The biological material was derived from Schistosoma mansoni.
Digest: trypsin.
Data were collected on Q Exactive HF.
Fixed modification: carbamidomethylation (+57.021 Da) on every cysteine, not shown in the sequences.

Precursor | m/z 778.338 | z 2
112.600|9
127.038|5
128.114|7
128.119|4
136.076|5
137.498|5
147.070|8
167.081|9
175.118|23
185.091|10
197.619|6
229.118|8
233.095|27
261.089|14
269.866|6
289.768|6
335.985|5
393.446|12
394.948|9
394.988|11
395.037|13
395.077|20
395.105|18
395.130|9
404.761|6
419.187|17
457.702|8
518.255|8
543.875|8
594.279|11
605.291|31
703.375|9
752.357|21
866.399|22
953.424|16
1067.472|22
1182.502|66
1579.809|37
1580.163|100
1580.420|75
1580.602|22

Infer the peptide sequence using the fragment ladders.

With a charge of 2+, the precursor at m/z 778.338 amounts to 1554.661 Da as a neutral molecule.

y-ion series, C-terminus onward, starting at 19.018 (water plus a proton):
y1 175.118: +156.100 = R
y3 419.187: +244.069 = possibly D + E, or M(+15.99) + P
y4 518.255: +99.068 = V
y5 605.291: +87.036 = S
y6 752.357: +147.066 = F
y7 866.399: +114.042 = N
y8 953.424: +87.025 = S
y9 1067.472: +114.048 = N
y10 1182.502: +115.030 = D
How far from the last y ion to MH+? 373.17 = an open gap

The steps fix [gap 373.17]DNSNFSV[gap 244.069]R, where a mass stands for residues that they leave open.

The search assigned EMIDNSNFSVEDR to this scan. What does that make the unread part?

373.17: EMI, 373.167 by calculation
244.069: ED, 244.070 by calculation
The whole peptide comes to 1554.662 Da, against 1554.661 measured.

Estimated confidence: very high
Explained peaks:
175.12	y1
233.10	a2
261.09	b2
419.19	y3
518.26	y4
605.29	y5
752.36	y6
866.40	y7
953.42	y8
1067.47	y9
1182.50	y10